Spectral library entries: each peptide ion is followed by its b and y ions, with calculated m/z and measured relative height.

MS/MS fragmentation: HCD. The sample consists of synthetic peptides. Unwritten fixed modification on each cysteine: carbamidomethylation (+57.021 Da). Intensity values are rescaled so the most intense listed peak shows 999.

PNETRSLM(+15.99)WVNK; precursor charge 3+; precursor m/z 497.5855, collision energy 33
147.113	489	y1
212.103	345	b2
261.156	924	y2
299.651	31	b5²⁺
341.146	67	b3
360.224	267	y3
399.709	51	b7²⁺
473.227	500	b8²⁺
546.303	185	y4
566.266	106	b9²⁺
575.805	280	y9²⁺
598.294	39	b5
640.327	366	y10²⁺
697.348	999	y11²⁺
798.410	41	b7
945.446	325	b8
1131.525	109	b9

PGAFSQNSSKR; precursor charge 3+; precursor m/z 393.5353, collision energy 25
155.081	114	b2
175.119	270	y1
226.119	144	b3
296.164	52	y5²⁺
303.214	42	y2
373.187	127	b4
390.246	154	y3
403.709	168	y7²⁺
460.219	86	b5
477.244	288	y8²⁺
477.278	204	y4
512.762	270	y9²⁺
541.273	999	y10²⁺
588.278	41	b6
591.321	291	y5
719.379	58	y6
806.411	170	y7

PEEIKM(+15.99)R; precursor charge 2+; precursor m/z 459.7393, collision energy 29
175.119	424	y1
227.103	935	b2
356.145	435	b3
411.213	487	y6²⁺
450.249	329	y3
469.229	173	b4
563.333	393	y4
692.376	999	y5
821.419	586	y6

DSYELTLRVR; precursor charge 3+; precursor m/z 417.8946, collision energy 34
175.119	275	y1
203.066	103	b2
215.648	5	y3²⁺
272.190	25	y4²⁺
274.187	44	y2
322.714	109	y5²⁺
366.130	5	b3
379.256	556	y6²⁺
430.288	12	y3
443.777	999	y7²⁺
525.309	881	y8²⁺
543.373	16	y4
568.825	150	y9²⁺
644.420	34	y5
757.504	24	y6
886.547	7	y7

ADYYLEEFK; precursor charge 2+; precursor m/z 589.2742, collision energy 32
147.113	249	y1
187.071	287	b2
294.181	242	y2
350.135	260	b3
423.224	142	y3
496.242	79	y7²⁺
552.266	306	y4
626.282	44	b5
665.350	999	y5
828.414	780	y6
991.477	588	y7
1106.504	217	y8

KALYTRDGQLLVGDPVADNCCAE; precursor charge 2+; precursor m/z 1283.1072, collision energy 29
313.223	44	b3
379.128	183	y3
476.287	49	b4
539.159	168	y4
577.334	24	b5
630.359	27	b11²⁺
653.202	236	y5
679.893	26	b12²⁺
733.436	89	b6
765.917	95	b14²⁺
768.229	84	y6
814.444	31	b15²⁺
839.266	319	y7
848.462	288	b7
863.978	76	b16²⁺
899.497	77	b17²⁺
905.484	44	b8
938.334	36	y8
957.010	93	b18²⁺
1014.031	56	b19²⁺
1033.542	135	b9
1035.387	999	y9
1094.047	88	b20²⁺
1146.627	188	b10
1150.414	39	y10
1174.062	101	b21²⁺
1207.435	201	y11
1209.581	200	b22²⁺
1259.711	277	b11
1306.504	69	y12
1358.779	410	b12
1415.801	55	b13
1530.828	298	b14

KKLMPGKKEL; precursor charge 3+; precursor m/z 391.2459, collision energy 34
129.102	999	b2²⁺
132.102	102	y1
257.197	130	b2
336.208	284	y6²⁺
370.281	75	b3
389.239	246	y3
501.322	93	b4
517.334	67	y4
522.318	188	y9²⁺
574.356	195	y5
671.409	664	y6
802.449	206	y7

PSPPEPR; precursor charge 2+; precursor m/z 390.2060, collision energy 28
175.119	147	y1
185.092	146	b2
272.172	150	y2
298.164	999	y5²⁺
341.680	59	y6²⁺
498.267	261	y4
595.320	387	y5
682.352	157	y6